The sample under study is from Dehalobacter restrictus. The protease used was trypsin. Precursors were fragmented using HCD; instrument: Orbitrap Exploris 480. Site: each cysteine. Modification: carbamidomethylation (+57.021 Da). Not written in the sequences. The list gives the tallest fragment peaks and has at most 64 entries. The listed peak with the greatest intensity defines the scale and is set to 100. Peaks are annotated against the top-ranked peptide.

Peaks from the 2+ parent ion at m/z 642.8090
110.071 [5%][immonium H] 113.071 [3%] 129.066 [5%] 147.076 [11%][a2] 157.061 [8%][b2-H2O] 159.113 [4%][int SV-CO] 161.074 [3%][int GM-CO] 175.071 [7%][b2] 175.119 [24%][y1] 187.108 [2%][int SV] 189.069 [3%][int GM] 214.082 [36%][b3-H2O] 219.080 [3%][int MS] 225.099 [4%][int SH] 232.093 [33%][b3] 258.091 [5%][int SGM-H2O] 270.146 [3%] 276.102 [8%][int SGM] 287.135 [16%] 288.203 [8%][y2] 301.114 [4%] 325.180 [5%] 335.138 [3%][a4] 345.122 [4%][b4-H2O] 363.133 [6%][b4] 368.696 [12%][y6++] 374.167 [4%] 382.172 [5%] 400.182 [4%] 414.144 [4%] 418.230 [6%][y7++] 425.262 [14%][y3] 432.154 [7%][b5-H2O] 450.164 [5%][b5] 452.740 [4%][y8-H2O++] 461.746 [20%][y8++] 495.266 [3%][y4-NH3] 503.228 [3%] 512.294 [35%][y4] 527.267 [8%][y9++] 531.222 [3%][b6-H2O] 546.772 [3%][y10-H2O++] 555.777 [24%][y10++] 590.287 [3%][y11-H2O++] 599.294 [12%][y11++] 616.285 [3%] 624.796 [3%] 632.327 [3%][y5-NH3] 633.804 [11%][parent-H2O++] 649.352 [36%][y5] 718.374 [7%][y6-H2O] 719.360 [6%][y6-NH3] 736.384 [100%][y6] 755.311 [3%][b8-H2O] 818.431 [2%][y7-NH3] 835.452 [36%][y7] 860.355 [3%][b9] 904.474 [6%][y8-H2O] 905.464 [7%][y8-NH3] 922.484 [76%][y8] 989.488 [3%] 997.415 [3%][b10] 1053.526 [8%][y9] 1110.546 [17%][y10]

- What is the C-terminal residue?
  Residue: arginine (R).

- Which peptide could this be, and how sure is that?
  SSGMSVSHSHIR [0.99]

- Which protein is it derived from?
  Large ribosomal subunit protein bL28 (rpmB, A0A857DHM6), residues 13 to 24.

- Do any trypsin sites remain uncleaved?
  No missed sites.

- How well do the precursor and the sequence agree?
  The m/z should be 642.8093 in theory, so the error is -0.5 ppm.

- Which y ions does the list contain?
  y1, y2, y3, y4, y5, y6, y7, y8, y9, y10 and y11.